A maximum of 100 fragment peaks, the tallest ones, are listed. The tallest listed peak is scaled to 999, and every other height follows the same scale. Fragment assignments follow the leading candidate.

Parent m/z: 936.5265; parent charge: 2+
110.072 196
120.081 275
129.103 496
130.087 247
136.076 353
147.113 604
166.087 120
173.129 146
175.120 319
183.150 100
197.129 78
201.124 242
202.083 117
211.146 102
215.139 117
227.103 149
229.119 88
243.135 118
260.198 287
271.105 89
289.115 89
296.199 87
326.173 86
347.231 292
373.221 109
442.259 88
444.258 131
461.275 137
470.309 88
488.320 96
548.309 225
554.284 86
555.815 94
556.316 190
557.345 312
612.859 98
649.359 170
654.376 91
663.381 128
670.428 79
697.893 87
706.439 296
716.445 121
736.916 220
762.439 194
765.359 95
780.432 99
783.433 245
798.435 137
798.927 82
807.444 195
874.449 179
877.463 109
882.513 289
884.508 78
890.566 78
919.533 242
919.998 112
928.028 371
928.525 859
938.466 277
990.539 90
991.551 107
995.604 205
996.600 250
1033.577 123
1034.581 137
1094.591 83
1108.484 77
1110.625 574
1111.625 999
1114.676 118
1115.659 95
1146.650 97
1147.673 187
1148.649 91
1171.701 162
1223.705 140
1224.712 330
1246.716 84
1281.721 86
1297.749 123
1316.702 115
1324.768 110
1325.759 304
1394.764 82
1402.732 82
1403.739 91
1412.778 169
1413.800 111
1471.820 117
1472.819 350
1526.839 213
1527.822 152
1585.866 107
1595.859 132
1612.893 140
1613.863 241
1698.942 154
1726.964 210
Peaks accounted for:
  147.113 y1
  260.198 y2
  347.231 y3
  461.275 y4
  548.309 y5
  649.359 y6
  762.439 y7
  877.463 y8
  990.539 y9
  1402.732 y13
  470.309 b4
  557.345 b5
  783.433 b7
  882.513 b8
  995.604 b9
  1110.625 b10
  555.815 b10²⁺
  1223.705 b11
  1324.768 b12
  1612.893 b15
  129.103 y1-H2O
  130.087 y1-NH3
  1585.866 y15-NH3
  1698.942 y16-NH3
  654.376 b12-NH3²⁺
  1394.764 b13-NH3
  697.893 b13-NH3²⁺
  1595.859 b15-NH3
  798.435 b15-NH3²⁺
  928.028 parent-NH3²⁺
  271.105 internal-SNS-H2O
  289.115 internal-SNS
  326.173 internal-PEV
  554.284 internal-PEVLD
  991.551 y9 13C
  996.600 b9 13C
  1403.739 y13 13C
Potential peptides:
* RLSLSPEVLDLTSNSLK (99%)
Modifications: none
Molecular formula: C81H142N22O28
Calculated mass: 1871.0364 Da
Error: +1.1 ppm
Explained intensity: 39%
Backbone bonds with an ion: 12 of 16
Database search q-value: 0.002
Neutral mass: 1871.038 Da
Peptide ends: one end was not made by the enzyme
Order not fixed by the main ion series: R1-L4, P6-E7

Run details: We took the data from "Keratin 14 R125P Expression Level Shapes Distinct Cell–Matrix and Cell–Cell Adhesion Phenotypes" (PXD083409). The biological material was derived from Homo sapiens. Sample details: material: integrin adhesion complexes from keratinocytes; time: 72 h culture; extract: DTBP-crosslinked integrin adhesion complex isolation, in-gel trypsin digestion. Protein digestion was performed with trypsin. Instrument: Q Exactive HF.